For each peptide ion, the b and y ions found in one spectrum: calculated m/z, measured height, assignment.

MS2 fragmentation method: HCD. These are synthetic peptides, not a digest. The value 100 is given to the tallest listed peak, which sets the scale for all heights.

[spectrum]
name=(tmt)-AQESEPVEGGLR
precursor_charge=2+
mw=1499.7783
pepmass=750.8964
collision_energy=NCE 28
m/e|int|Annotation
175.119|50|y1
301.207|50|b1
402.246|100|y4
429.266|25|b2
558.308|25|b3
727.410|50|y7
774.383|50|b5

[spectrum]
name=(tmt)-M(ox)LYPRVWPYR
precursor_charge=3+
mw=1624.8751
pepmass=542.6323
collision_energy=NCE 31
m/e|int|Annotation
175.119|100|y1
218.121|3|y3 2+
311.161|3|y4 2+
338.182|3|y2
377.206|11|b1
435.235|47|y3
453.757|21|b5 2+
487.272|18|y7 2+
490.290|33|b2
503.291|9|b6 2+
568.804|9|y8 2+
596.331|47|b7 2+
621.314|37|y4
625.346|35|y9 2+
644.857|7|b8 2+
653.353|28|b3
720.383|41|y5
726.389|44|b9 2+

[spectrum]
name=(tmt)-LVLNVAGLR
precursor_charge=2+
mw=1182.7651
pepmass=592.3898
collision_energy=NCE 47
m/e|int|Annotation
175.119|100|y1
288.203|10|y2
343.254|88|b1
345.224|12|y3
416.262|14|y4
442.323|70|b2
515.330|9|y5
555.407|44|b3
629.373|8|y6
669.450|77|b4
742.457|13|y7
768.518|14|b5
839.555|8|b6
841.525|15|y8
896.577|7|b7

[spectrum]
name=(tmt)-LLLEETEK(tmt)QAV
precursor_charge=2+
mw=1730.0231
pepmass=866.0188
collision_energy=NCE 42
m/e|int|Annotation
343.254|100|b1
456.338|66|b2
569.422|27|b3
674.440|16|y4
698.465|23|b4
707.932|7|b8 2+
771.961|6|b9 2+
803.482|5|y5
807.479|1|b10 2+
827.508|17|b5
904.530|7|y6
928.555|8|b6
1033.573|5|y7
1057.598|8|b7
1162.615|5|y8
1275.699|6|y9
1388.783|6|y10

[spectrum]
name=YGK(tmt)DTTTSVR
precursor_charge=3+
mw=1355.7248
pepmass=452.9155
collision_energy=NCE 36
m/e|int|Annotation
175.119|100|y1
221.092|18|b2
274.187|8|y2
347.192|19|b4 2+
361.219|30|y3
462.267|66|y4
563.315|78|y5
568.827|13|y8 2+
578.350|22|b3
597.338|54|y9 2+
664.362|43|y6
693.377|18|b4
779.389|24|y7